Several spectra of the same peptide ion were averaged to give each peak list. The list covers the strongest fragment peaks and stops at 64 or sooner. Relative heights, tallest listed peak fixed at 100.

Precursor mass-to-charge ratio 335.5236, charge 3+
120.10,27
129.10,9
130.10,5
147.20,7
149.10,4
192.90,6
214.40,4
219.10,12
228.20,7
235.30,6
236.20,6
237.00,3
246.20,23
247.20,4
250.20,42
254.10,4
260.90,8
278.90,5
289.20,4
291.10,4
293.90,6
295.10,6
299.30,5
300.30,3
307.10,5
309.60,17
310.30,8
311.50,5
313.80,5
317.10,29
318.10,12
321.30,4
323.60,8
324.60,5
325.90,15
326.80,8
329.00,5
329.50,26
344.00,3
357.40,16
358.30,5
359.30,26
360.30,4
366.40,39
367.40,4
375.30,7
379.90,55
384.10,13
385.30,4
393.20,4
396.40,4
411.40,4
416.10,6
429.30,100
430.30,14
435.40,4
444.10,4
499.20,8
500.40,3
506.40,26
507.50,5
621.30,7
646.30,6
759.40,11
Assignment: FVHDFLVK, very high
Modifications: none
Explained intensity: 58%
Bond coverage: 7 of 7
From protein: Vacuolar protein sorting-associated protein ist1 (ist1, O74490)
Location: 111-118
Residues whose order the peaks leave open: none
Peak annotations: {"147.20": "y1", "246.20": "y2", "359.30": "y3", "506.40": "y4", "621.30": "y5", "379.90": "y6 2+", "429.30": "y7 2+", "384.10": "b3", "499.20": "b4", "250.20": "b4 2+", "646.30": "b5", "323.60": "b5 2+", "759.40": "b6", "129.10": "y1-H2O", "228.20": "y2-H2O", "219.10": "a2", "329.50": "p-H2O 3+", "120.10": "imm. F", "360.30": "y3 isotope", "385.30": "b3 isotope", "500.40": "b4 isotope", "507.50": "y4 isotope"}

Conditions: Species sampled: Schizosaccharomyces pombe. The spectra were recorded with CID fragmentation. Fragment m/z values are accurate only to about 0.5.